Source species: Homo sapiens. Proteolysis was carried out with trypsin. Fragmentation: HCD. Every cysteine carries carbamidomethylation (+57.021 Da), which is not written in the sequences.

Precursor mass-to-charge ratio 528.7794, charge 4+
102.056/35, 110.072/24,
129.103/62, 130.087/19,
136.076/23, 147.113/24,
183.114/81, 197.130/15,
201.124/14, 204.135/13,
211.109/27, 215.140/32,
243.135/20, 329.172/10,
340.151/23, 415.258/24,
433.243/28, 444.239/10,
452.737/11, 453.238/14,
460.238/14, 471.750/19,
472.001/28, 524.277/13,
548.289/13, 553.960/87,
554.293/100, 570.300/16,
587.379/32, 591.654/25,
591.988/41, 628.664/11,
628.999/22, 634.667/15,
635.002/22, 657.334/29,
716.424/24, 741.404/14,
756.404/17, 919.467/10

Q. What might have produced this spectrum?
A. {"[Gln->pyro-Glu]-QVEIAQREGAKYVSHGATGK": "almost certain"}

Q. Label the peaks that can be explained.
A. Imm-E at 102.056, Imm-H at 110.072, y1-H2O at 129.103, y1-NH3 at 130.087, Imm-Y at 136.076, y1 at 147.113, a2 at 183.114, y2 at 204.135, b2 at 211.109, int(EI-CO) at 215.140, int(EI) at 243.135, y7++ at 329.172, b3 at 340.151, y5 at 433.243, b4 at 453.238, y9++ at 460.238, b5 at 524.277, y16+++ at 553.960, y16+++ isotope at 554.293, y6 at 570.300, y17+++ at 591.654, y17+++ isotope at 591.988, y18+++ at 634.667, y18+++ isotope at 635.002, y7 at 657.334, y8 at 756.404, y9 at 919.467

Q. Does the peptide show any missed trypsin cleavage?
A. Yes, 2; the enzyme did not cut after R7 and K11.

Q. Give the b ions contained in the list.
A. b2, b3, b4 and b5.

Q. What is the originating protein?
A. Argininosuccinate synthase (ASS1, P00966), residues 102 to 121.

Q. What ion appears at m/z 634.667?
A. At m/z 634.667: y18+++, corresponding to the last 18 residues (EIAQREGAKYVSHGATGK), charge 3+.